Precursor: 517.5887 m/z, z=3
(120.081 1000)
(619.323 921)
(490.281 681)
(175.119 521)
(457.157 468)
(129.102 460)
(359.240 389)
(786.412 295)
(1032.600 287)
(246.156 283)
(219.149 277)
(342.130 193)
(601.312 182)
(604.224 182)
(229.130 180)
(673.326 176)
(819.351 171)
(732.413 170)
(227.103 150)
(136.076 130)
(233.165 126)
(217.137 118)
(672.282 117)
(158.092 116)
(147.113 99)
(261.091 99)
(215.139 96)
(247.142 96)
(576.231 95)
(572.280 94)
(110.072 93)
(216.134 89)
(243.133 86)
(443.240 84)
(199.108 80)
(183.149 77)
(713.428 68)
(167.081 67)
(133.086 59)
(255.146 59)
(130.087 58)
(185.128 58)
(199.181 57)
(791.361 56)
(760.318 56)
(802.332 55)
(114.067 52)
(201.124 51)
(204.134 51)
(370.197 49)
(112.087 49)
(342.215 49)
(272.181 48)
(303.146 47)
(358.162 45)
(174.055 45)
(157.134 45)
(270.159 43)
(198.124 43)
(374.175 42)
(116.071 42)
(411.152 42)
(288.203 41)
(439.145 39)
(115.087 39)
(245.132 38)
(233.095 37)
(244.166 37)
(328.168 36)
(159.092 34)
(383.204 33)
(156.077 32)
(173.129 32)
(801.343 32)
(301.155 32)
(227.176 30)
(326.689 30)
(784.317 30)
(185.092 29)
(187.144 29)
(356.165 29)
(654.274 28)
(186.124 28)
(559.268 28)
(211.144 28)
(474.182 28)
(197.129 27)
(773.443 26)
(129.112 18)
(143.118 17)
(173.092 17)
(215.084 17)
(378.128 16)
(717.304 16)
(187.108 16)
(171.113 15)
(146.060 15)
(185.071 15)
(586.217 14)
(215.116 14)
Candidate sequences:
1) SKPEDDFLEMIAR 0.95
Modified residues: none
Molecular formula: C67H107N17O23S
Monoisotopic mass: 1549.7446 Da
Mass error: -0.2 ppm
Matched intensity: 63%
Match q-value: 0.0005
Source protein: G-protein-signaling modulator 2 (LOC118268803, A0A2H1WJV0)
Protein positions: 540-552
Measured neutral mass: 1549.744 Da
Cleavage: one end was not made by the enzyme
Order taken from the database: S1-K2, P3-D6
Annotated peaks: 175.119 = y1, 246.156 = y2, 359.240 = y3, 490.281 = y4, 619.323 = y5, 732.413 = y6, 216.134 = b2, 672.282 = b6, 819.351 = b7, 158.092 = y1-NH3, 229.130 = y2-NH3, 342.215 = y3-NH3, 601.312 = y5-H2O, 198.124 = b2-H2O, 199.108 = b2-NH3, 654.274 = b6-H2O, 801.343 = b7-H2O, 802.332 = b7-NH3, 791.361 = a7, 157.134 = internal-IA-CO, 185.128 = internal-IA, 215.139 = internal-LE-CO, 217.137 = internal-MI-CO, 227.103 = internal-PE, 233.095 = internal-EM-CO, 243.133 = internal-LE, 245.132 = internal-MI, 261.091 = internal-EM, 342.130 = internal-PED, 356.165 = internal-LEM-H2O, 374.175 = internal-LEM, 378.128 = internal-DDF, 457.157 = internal-PEDD, 604.224 = internal-PEDDF, 717.304 = internal-PEDDFL, 112.087 = immonium R-NH3, 120.081 = immonium F, 129.112 = immonium R

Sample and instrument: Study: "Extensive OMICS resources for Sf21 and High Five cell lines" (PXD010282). Organisms in this study: Spodoptera frugiperda and Trichoplusia ni. Sample details: strain: Sf21; material: cells; extract: tryptic peptides, high pH reversed-phase prefractionated; method: MaxQuant Andromeda peak list, HCD FTMS. Digestion: trypsin. Where isotope peaks gave a fragment's charge, it was converted to its singly charged m/z.